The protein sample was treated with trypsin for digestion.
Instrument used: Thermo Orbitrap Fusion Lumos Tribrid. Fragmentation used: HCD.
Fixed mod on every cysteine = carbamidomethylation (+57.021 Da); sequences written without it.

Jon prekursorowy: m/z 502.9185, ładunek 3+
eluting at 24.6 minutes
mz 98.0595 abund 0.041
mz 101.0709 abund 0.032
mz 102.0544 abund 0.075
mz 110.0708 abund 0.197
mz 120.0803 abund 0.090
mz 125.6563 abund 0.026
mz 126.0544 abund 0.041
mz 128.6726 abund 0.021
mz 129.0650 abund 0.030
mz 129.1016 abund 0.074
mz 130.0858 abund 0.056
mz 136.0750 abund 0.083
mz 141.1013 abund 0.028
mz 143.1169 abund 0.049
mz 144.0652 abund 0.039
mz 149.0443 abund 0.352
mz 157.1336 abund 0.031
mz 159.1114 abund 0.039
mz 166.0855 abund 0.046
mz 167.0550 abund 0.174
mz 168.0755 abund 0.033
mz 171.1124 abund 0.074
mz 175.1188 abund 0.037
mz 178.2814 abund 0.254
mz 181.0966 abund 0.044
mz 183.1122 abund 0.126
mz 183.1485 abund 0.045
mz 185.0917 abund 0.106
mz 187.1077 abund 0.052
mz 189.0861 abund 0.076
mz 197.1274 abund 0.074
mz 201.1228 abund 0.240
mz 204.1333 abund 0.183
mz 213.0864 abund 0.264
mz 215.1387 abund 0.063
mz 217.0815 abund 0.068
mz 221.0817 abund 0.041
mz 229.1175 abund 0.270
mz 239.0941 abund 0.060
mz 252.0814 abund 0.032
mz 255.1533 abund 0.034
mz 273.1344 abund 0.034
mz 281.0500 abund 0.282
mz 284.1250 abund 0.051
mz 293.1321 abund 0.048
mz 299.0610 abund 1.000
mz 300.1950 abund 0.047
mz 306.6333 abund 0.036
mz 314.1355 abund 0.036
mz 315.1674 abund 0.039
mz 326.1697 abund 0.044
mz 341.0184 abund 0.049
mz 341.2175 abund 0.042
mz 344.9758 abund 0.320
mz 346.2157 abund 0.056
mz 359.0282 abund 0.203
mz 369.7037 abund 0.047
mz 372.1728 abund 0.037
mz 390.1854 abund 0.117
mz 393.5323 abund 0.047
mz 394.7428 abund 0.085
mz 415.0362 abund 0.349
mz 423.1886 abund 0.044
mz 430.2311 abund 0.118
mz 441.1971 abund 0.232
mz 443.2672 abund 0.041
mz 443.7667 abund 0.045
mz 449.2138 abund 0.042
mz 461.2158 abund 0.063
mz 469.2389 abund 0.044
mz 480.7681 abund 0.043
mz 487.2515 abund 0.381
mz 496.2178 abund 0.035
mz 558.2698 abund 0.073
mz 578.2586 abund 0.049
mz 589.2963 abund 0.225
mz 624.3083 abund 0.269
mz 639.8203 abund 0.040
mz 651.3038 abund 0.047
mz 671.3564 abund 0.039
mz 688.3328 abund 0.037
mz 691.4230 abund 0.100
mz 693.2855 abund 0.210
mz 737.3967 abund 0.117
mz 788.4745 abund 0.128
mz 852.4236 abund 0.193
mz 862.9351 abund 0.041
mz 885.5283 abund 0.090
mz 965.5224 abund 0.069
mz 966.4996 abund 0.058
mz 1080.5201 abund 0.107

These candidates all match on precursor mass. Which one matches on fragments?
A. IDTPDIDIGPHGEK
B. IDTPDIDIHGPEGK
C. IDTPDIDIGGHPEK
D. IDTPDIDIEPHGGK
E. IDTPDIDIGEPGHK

The answer is IDTPDIDIHGPEGK, option B.

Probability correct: 99%
Labelled peaks:
immonium E: 102.0544
immonium H: 110.0708
y1-H2O: 129.1016
y1-NH3: 130.0858
y2-NH3: 187.1077
a2: 201.1228
y2: 204.1333
b2: 229.1175
int GPE: 284.1250
int DTP: 314.1355
y3-H2O: 315.1674
int PDI: 326.1697
y4: 430.2311
int PDID: 441.1971
y5-H2O: 469.2389
y5: 487.2515
y11++: 589.2963
y6: 624.3083
y12++: 639.8203
y13-H2O++: 688.3328
y7: 737.3967
y8: 852.4236
y9: 965.5224
y10: 1080.5201